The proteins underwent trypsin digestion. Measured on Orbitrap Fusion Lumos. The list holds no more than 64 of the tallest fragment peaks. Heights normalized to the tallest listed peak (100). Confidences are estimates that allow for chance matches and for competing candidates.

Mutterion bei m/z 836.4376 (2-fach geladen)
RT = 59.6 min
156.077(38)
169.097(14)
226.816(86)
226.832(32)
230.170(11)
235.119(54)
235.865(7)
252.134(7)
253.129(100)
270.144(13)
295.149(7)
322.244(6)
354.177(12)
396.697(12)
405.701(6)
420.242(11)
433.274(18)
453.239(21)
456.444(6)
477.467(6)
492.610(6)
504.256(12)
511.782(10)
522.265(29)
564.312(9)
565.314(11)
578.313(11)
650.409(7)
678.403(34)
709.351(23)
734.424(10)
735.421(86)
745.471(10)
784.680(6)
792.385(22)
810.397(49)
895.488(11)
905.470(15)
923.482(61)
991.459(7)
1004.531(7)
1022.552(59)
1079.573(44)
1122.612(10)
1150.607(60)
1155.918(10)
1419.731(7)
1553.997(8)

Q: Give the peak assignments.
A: 156.077 y1; 253.129 y2; 354.177 y3; 522.265 y5; 420.242 b1; 578.313 b3; 709.351 b4; 810.397 b5; 923.482 b6; 1022.552 b7; 1079.573 b8; 1150.607 b9; 235.119 y2-H2O; 504.256 y5-H2O; 792.385 b5-H2O; 905.470 b6-H2O; 1004.531 b7-H2O; 895.488 a6; 1122.612 a9; 169.097 internal-AP; 252.134 internal-PAT-H2O; 270.144 internal-PAT

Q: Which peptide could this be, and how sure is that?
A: [+304.2071]-DGTMTLVGAPATPH (confident)

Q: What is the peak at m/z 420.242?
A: What appears at m/z 420.242 is b1, namely the first residue (D), charge 1+.

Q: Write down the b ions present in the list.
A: b1, b3, b4, b5, b6, b7, b8 and b9.